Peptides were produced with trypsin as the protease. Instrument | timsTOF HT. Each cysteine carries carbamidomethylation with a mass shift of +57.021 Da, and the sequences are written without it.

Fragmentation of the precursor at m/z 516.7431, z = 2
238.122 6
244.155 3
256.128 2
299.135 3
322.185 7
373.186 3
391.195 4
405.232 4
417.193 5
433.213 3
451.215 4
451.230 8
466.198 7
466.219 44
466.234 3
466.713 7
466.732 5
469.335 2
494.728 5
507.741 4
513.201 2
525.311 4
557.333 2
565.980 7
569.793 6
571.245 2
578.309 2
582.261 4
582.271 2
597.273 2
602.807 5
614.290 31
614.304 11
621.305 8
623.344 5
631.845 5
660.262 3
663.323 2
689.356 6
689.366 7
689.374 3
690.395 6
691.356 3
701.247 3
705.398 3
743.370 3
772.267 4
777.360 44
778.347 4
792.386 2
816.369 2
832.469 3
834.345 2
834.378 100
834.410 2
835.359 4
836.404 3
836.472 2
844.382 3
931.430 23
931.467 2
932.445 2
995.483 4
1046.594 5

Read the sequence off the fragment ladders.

The precursor appears at m/z 516.7431 with charge 2+; its neutral mass is 1031.472 Da.

y ions read from the C-terminal end; the starting point is water plus a proton (19.018):
y2 322.185: +303.167 = a gap that could be F + R
y3 451.230: +129.045 = E
y4 614.290: +163.060 = Y
y5 777.360: +163.070 = Y
y6 834.378: +57.018 = G
y7 931.430: +97.052 = P
What is left from the last y ion to MH+: 101.05 = T

b series | from N-terminus | start H+ (1.007):
b? 256.128: +255.121 = an unread stretch
b? 582.261: +326.133 = tentatively Y + Y
Last b ion to MH+ minus water: 432.21 = an unread stretch

Result: TPGYYE{303.167}, incomplete where a mass is shown.

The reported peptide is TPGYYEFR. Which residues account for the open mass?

FR accounts for the 303.167 gap (calc. 303.170).
Peptide mass: 1031.471 Da (calculated).

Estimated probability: 99%
Ion assignments: 834.378 y_6, 466.219 y_7²⁺, 777.360 y_5, 614.290 y_4, 931.430 y_7, 451.230 y_3, 322.185 y_2, 238.122 b_3-H2O, 582.261 b_5, 507.741 prec-H2O²⁺, 433.213 y_3-H2O, 299.135 y_4-NH3²⁺, 513.201 internal-GYYE, 816.369 y_6-H2O, 256.128 b_3, 597.273 y_4-NH3